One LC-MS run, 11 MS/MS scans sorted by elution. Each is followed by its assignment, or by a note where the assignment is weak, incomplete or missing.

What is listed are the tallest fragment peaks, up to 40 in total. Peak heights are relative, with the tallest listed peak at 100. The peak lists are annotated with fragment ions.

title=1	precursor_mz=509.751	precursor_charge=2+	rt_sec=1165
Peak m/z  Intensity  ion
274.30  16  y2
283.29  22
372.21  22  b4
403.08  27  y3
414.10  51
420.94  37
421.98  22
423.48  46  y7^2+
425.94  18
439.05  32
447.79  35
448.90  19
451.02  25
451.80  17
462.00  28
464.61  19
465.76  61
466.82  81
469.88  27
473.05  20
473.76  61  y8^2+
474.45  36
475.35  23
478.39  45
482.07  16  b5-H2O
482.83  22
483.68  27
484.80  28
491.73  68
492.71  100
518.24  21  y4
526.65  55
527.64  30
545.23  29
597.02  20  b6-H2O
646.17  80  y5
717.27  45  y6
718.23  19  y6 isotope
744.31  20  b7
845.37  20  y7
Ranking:
1. ATQAQDEVR at M+1 (prob. 0.99)
PTMs: none
Bond coverage: 7 of 8
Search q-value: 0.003
From protein: Lipoprotein OprI (PP_3236, Q88HW7)

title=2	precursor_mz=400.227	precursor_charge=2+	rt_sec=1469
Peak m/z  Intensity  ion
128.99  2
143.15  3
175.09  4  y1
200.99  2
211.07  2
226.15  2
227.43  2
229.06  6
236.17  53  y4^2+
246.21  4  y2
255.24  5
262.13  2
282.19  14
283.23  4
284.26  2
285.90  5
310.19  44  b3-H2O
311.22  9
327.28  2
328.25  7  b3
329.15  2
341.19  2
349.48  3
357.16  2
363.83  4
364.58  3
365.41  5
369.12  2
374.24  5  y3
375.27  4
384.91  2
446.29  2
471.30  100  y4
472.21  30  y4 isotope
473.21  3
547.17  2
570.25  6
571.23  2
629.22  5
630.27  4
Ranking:
1. EVVPQAR at M+1 (prob. 0.99)
PTMs: none
Bond coverage: 4 of 6
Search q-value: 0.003
From protein: Outer membrane efflux protein (PP_4923, Q88DA4)

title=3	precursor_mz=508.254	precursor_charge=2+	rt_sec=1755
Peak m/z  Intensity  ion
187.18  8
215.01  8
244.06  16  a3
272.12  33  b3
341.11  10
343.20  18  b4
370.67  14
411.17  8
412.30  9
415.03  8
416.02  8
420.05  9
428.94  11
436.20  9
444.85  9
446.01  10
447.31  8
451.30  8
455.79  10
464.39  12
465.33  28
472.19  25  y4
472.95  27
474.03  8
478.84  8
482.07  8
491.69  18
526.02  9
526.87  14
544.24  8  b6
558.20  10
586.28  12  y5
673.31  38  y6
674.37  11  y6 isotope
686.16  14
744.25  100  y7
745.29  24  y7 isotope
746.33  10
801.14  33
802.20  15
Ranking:
1. N(+0.98)GVASNPDLK (prob. 0.70)

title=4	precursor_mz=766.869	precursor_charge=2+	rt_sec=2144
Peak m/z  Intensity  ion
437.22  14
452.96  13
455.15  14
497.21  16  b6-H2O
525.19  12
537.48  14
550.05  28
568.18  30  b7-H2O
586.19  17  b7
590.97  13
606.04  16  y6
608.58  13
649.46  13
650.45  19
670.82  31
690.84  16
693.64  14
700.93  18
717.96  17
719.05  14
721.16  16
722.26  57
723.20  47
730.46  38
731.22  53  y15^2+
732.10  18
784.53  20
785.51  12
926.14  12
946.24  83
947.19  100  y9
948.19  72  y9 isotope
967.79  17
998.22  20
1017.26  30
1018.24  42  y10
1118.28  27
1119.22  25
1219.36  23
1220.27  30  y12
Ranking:
1. AGAITTAPN(+0.98)ESSGDLK (prob. 0.70)

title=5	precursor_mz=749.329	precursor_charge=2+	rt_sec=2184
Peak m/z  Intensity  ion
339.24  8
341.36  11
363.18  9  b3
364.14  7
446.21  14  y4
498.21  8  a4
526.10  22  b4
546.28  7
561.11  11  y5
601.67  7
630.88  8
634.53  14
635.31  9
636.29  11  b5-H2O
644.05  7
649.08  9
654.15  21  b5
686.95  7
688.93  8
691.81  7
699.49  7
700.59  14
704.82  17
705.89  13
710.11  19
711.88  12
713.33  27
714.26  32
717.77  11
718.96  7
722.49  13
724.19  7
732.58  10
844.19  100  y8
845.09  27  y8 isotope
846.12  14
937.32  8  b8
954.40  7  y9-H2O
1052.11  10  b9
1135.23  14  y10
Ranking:
1. TNFYQPDAN(+0.98)GQNK (prob. 0.80)

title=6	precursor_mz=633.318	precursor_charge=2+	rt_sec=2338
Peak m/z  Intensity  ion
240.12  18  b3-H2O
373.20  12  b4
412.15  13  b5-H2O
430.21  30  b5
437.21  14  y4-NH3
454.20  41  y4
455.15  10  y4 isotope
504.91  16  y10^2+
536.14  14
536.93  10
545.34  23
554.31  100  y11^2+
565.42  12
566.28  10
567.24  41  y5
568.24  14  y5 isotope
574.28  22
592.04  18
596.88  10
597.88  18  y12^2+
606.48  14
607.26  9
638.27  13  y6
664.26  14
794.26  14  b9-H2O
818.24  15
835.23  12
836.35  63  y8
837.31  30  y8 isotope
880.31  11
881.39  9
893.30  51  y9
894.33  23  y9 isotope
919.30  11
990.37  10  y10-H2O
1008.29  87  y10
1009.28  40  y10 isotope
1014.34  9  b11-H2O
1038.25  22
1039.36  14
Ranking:
1. ASVN(+0.98)GPTALGYSK (prob. 0.99)
PTMs: deamidation on N4
Bond coverage: 8 of 12
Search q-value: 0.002
From protein: Outer membrane protein OprG (oprG, Q88QI8)

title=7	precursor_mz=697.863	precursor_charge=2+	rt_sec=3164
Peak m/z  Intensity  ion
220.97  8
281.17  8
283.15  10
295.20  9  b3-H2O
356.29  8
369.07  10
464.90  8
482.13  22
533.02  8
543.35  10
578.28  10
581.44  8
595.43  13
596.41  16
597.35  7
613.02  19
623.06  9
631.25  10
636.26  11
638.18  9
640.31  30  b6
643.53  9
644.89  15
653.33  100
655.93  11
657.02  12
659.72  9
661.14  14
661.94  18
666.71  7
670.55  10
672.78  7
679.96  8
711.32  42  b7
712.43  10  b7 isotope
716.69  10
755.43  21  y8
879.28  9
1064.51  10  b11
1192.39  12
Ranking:
1. (+57.02)-SPALDVAPANAQLA (prob. 0.25)
2. SPALD(+57.02)VAPANAQLA (prob. 0.10)

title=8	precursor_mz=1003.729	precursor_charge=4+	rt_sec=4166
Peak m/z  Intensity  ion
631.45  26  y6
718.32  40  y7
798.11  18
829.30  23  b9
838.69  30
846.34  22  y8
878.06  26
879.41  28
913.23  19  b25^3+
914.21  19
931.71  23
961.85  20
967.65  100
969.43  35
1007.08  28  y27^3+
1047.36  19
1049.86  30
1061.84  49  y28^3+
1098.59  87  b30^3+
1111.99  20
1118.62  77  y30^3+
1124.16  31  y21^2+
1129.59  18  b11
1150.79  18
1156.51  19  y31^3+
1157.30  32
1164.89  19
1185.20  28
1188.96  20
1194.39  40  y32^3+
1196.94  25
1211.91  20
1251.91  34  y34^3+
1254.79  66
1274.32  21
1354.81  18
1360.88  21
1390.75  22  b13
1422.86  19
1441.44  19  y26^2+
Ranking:
1. GSNTALDAVYHFNNPYDAIRPYVSAGFSHQSLGQTGR at M+1 (prob. 0.85)
PTMs: none
Bond coverage: 13 of 36
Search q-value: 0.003
From protein: Outer membrane porin F (oprF, Q88L46)

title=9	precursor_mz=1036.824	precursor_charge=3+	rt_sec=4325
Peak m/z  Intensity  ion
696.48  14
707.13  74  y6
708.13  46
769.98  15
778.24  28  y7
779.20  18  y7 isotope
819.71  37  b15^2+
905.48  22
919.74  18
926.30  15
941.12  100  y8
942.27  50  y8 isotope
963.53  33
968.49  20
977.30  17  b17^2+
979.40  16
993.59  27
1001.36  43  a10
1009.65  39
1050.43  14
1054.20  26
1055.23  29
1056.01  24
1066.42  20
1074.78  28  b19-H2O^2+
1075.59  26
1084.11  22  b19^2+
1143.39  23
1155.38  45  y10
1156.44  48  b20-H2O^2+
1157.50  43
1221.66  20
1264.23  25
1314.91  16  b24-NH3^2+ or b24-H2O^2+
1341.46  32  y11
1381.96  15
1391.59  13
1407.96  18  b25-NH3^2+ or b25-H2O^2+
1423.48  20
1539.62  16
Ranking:
1. TPESVDLSVTHELDDQWTLYAGSTWTR at M+1 (prob. 0.90)
PTMs: none
Bond coverage: 6 of 26
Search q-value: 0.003
From protein: Long-chain fatty acid transporter (PP_1689, Q88M85)

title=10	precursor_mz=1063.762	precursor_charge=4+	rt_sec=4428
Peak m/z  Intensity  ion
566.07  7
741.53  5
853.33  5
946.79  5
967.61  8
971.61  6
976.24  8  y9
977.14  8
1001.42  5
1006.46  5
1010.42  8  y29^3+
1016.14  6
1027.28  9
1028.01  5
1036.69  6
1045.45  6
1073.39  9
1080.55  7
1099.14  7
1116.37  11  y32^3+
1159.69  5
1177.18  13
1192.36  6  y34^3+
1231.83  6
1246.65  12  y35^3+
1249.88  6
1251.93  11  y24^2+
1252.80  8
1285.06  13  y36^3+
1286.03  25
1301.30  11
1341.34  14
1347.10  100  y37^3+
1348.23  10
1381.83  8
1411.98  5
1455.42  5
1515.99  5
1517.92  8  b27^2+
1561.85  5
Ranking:
1. VIWDYNDVFAGINLKPSVAWSHDVSGYSPGPGANFEEGR at M+1 (prob. 0.55)
2. VIWDYN(+0.98)DVFAGINLKPSVAWSHDVSGYSPGPGANFEEGR (prob. 0.15)
3. VIWDYNDVFAGIN(+0.98)LKPSVAWSHDVSGYSPGPGANFEEGR (prob. 0.05)

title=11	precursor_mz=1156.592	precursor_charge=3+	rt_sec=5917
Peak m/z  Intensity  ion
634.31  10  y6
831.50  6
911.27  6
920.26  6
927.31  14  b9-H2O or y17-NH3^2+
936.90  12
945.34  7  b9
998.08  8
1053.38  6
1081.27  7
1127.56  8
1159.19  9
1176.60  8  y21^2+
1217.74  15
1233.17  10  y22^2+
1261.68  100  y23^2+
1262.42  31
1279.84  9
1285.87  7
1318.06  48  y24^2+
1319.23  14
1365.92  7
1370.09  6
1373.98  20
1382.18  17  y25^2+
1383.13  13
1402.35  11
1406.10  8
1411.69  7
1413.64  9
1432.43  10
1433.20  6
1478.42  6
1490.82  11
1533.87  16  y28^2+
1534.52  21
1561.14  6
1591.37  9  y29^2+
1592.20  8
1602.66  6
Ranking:
1. ATLDSDTQLGLTFAYMLTDHIGLELLAATPFK at M+1 (prob. 0.90)
PTMs: none
Bond coverage: 8 of 31
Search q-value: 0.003
From protein: Outer membrane protein OprG (oprG, Q88QI8)

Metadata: The sample originates from Pseudomonas putida KT2440. Pull-down eluates or isolated PHA granules run briefly on SDS-PAGE, two gel slices trypsin-digested; nanoLC on Acclaim PepMap C18 (110 min gradient), LTQ-Orbitrap Velos positive mode, top-15 CID. Experimental condition: strain: KT2440; material: PHA granules; medium: M63 nitrogen-limited minimal medium with 15 mM sodium octanoate; time: 24 hours; extract: glycerol gradient granule isolation. The digesting enzyme was trypsin. Run on LTQ Orbitrap Velos, fragmented with CID. Fragment tolerance: 0.5 m/z.